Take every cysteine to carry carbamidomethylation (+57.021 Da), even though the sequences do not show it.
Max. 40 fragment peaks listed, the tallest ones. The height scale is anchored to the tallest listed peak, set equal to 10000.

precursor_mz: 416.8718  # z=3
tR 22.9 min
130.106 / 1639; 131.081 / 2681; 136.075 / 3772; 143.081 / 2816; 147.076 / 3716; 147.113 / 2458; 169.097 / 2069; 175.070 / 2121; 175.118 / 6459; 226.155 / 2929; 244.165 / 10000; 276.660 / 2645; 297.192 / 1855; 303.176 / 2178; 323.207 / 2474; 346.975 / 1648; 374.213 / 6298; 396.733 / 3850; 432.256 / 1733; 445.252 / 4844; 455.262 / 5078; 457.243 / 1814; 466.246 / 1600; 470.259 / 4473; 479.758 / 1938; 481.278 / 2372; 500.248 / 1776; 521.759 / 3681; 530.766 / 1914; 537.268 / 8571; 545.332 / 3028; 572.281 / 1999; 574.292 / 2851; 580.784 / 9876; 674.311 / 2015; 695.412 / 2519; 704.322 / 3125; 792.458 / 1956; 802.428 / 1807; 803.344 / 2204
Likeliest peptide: STEEQELEKR
How sure: very likely, 95%
Lower-ranked matches: none in contention
Calculated monoisotopic mass: 1247.5994 Da
Precursor mass error: -4.6 ppm
Cleavages seen: 6 of 9
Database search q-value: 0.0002
From protein: Targeting protein for Xklp2 isoform X1 (Tpx2, A0A9J7G6C5)
Position in protein: 209-218
Precursor neutral mass: 1247.594 Da
Order taken from the database: S1-T2, Q5-E6, E8-K9
Peak identities:
mz,ion
175.12,y1
432.26,y3
457.24,y7-H2O++
466.25,y7++
521.76,y8-H2O++
530.77,y8++
545.33,y4
572.28,y9-H2O++
802.43,y6
Probably mixed in: SSDRLDEAAQR, 3+, precursor 416.54. Ions: b2 175.07, y2 303.18, y3 374.21, y4 445.25, y5 574.29, b6 674.31

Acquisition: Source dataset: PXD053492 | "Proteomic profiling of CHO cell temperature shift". Organism: Cricetulus griseus. Recorded for this sample: strain: CHO-K1 (monoclonal antibody producing); material: cells; medium: SFM-II; treatment: temperature shift to 31 °C. Digestion protease: trypsin. Spectra were acquired by HCD fragmentation; the instrument was Orbitrap Eclipse.